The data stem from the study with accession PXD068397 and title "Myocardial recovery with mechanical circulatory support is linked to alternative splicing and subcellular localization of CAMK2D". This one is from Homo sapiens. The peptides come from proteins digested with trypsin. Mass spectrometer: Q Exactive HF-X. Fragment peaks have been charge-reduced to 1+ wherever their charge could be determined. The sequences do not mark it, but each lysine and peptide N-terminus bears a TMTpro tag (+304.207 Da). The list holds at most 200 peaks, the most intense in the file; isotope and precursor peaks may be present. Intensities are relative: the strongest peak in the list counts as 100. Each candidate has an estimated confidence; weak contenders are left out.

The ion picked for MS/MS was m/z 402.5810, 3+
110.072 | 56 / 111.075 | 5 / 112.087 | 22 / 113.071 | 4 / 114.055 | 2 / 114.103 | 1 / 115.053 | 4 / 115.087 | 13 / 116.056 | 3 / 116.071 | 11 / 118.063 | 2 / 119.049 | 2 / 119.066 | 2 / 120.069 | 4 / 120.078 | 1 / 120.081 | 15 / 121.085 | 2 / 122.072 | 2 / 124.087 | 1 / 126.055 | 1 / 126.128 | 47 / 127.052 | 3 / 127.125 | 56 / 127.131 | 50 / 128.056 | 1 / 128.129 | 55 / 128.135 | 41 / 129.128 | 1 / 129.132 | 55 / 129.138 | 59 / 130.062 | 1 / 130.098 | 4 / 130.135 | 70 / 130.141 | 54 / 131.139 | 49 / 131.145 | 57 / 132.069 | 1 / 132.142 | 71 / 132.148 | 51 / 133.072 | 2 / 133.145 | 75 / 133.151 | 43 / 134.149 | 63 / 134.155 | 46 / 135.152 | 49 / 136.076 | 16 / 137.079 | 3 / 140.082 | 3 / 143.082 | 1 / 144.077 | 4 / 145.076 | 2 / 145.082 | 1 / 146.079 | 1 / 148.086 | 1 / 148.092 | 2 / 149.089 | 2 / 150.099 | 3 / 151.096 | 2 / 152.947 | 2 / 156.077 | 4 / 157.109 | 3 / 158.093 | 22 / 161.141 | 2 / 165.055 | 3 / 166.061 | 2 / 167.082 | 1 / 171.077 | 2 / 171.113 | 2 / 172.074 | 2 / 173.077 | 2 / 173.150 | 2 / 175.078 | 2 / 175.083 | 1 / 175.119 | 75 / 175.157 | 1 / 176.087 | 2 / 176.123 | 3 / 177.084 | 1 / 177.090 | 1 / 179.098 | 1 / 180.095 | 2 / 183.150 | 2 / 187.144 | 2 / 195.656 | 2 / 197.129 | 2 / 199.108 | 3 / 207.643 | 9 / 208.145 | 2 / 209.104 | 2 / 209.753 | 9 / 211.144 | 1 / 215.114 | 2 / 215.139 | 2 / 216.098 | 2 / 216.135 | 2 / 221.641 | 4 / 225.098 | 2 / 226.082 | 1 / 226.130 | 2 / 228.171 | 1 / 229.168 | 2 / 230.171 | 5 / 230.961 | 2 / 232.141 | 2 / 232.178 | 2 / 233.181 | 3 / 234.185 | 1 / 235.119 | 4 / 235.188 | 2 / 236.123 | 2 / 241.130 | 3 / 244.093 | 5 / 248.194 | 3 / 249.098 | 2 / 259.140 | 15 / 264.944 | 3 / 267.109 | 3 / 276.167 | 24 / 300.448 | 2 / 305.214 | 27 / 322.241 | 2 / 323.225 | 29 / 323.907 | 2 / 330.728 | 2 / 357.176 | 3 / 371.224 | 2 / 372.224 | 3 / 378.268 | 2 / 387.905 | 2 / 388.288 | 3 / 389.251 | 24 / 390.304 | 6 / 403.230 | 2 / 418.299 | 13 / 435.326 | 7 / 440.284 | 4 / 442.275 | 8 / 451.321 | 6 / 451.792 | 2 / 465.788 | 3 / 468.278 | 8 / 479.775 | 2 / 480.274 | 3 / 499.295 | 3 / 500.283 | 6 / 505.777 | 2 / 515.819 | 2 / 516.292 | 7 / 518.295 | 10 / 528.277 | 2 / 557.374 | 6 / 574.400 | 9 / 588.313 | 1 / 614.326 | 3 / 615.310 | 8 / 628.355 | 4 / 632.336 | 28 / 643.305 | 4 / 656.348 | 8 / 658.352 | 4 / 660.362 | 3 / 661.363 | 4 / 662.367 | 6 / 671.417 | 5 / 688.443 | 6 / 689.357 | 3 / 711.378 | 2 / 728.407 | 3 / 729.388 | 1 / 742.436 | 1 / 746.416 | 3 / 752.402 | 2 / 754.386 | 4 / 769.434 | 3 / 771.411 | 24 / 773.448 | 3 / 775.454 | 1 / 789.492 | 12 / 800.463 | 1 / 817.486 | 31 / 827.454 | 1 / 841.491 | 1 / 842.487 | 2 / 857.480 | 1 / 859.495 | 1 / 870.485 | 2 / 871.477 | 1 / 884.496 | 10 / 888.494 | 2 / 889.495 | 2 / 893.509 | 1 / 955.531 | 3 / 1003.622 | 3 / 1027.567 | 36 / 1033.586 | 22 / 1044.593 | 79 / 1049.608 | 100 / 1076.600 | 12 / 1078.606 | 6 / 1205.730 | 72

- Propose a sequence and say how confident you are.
  LRNEITR (near certain, 99%)

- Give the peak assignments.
  175.119: y1
276.167: y2
389.251: y3
518.295: y4
632.336: y5
418.299: b1
574.400: b2
688.443: b3
817.486: b4
465.788: b5++
157.109: y1-H2O
158.093: y1-NH3
259.140: y2-NH3
372.224: y3-NH3
500.283: y4-H2O
614.326: y5-H2O
615.310: y5-NH3
771.411: y6-NH3
557.374: b2-NH3
671.417: b3-NH3
800.463: b4-NH3
390.304: a1
789.492: a4
1205.730: precursor
357.176: int(NEI)
112.087: immonium R-NH3
305.214: cleaved tag
126.128: tag reporter
127.125: tag reporter
127.131: tag reporter
128.129: tag reporter
128.135: tag reporter
129.128: tag reporter
129.132: tag reporter
129.138: tag reporter
130.135: tag reporter
130.141: tag reporter
131.139: tag reporter
131.145: tag reporter
132.142: tag reporter
132.148: tag reporter
133.145: tag reporter
133.151: tag reporter
134.149: tag reporter
134.155: tag reporter
135.152: tag reporter
176.123: y1 isotope

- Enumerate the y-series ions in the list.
  y1, y2, y3, y4 and y5.

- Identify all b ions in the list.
  b1, b2, b3, b4 and b5.

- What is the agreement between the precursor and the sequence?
  m/z (calc) = 402.5810; error = -0.1 ppm.

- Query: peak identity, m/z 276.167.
  The signal at m/z 276.167 corresponds to y2, namely the last 2 residues (TR), charge 1+.